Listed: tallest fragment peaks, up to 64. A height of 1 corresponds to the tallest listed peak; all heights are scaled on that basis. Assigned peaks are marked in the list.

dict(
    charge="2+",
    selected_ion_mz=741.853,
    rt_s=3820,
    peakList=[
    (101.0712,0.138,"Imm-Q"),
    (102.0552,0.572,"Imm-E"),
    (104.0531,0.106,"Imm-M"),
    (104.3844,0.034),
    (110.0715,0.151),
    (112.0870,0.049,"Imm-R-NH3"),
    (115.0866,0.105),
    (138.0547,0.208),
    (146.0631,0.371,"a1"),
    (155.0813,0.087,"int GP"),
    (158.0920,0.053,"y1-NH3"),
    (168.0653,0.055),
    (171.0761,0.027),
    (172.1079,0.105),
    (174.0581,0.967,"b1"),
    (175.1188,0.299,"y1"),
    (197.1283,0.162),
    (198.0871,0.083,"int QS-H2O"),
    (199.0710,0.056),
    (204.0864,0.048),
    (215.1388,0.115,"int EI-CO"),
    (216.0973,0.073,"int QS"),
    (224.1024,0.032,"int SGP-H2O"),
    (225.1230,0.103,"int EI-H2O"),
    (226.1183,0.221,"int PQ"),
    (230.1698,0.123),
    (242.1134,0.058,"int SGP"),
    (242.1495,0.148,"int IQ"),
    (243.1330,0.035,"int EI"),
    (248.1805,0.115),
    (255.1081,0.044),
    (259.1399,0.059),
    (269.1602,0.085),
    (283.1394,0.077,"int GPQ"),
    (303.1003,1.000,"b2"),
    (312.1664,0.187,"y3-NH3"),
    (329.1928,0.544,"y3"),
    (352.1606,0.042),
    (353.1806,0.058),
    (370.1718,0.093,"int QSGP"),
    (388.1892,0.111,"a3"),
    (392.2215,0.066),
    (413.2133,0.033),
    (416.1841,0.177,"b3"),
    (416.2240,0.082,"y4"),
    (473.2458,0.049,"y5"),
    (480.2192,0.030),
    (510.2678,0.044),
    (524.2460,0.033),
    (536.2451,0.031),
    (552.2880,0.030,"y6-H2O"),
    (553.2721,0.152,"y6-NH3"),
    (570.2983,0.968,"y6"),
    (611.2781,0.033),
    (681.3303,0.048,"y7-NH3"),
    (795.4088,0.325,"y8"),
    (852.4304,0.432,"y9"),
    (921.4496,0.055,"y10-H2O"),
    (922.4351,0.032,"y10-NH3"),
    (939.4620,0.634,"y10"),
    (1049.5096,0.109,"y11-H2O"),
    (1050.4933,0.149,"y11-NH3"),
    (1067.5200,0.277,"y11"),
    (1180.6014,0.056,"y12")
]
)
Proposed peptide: (+42.01)-MEIQSGPQPGSPGR
Certainty: very high, 99%
PTMs: acetylation on the N-terminus
Formula: C61H99N19O22S
Calculated mass: 1481.6933 Da
Explained intensity: 84%
Bonds covered: 11 of 13
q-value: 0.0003
Protein match: Tubulin--tyrosine ligase-like protein 12 (Ttll12, Q3UDE2)
Location: 1-14
Organism: Mus musculus
Measured neutral mass: 1481.691 Da

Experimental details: Organism: Mus musculus. Conditions of this sample: material: primary lung fibroblasts; tmt channels: control, hypoosmotic, hyperosmotic, low temperature, high temperature (duplicates) mixed in one run. Digestion protease: trypsin. Fragmentation: HCD; instrument: Q Exactive.